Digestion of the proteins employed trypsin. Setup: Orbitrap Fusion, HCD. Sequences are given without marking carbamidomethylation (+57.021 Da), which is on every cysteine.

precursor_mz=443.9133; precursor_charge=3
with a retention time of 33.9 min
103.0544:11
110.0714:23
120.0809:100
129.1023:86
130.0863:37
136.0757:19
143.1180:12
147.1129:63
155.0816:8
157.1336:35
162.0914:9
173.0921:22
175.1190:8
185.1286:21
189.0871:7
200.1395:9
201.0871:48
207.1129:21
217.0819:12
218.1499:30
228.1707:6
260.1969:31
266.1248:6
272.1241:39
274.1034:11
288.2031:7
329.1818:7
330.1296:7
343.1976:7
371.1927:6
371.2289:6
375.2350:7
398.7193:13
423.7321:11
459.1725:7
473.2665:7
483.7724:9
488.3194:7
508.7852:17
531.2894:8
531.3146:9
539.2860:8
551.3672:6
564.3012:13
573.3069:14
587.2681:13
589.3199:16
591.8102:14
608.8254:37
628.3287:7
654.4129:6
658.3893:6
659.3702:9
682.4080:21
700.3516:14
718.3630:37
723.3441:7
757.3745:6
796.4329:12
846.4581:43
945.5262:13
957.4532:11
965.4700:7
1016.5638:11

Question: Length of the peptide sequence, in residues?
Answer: It has 12 residues.

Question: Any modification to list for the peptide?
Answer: No modifications to list.

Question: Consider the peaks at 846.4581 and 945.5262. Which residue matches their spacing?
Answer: A gap of 99.0681 fits valine (V), residue mass 99.0684.

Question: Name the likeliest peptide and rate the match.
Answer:
1. IAEAVKEAEEIK - 0.99

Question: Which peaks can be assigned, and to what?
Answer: 147.1129 y1; 260.1969 y2; 589.3199 y5; 718.3630 y6; 846.4581 y7; 423.7321 y7^2+; 945.5262 y8; 473.2665 y8^2+; 1016.5638 y9; 508.7852 y9^2+; 573.3069 y10^2+; 608.8254 y11^2+; 185.1286 b2; 129.1023 y1-18; 130.0863 y1-17; 371.2289 y3-18; 700.3516 y6-18; 564.3012 y10-18^2+; 157.1336 a2; 272.1241 internal AEA; 329.1818 internal KEA; 330.1296 internal EAE; 371.1927 internal AEAV; 459.1725 internal EAEE